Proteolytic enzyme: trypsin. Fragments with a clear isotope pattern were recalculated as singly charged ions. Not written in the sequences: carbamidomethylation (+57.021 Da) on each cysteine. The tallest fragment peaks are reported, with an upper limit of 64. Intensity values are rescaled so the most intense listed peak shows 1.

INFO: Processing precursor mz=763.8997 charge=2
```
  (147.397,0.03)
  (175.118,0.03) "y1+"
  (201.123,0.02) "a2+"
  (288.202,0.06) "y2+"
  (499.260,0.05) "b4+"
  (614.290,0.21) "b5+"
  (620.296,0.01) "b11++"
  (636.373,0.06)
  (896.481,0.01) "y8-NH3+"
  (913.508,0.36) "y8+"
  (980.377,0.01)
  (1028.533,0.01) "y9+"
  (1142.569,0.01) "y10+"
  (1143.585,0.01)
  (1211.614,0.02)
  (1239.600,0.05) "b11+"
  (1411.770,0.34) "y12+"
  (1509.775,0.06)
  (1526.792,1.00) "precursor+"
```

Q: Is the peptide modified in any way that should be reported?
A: No modification to report.

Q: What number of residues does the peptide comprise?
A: The peptide has 13 residues.

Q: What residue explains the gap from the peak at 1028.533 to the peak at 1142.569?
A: The residue mass of asparagine (N) is 114.043, which matches the gap of 114.036.

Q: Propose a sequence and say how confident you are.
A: DLRNDPATINELR, probability 99%

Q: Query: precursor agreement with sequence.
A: Calc. m/z 763.8997, error 0.0 ppm.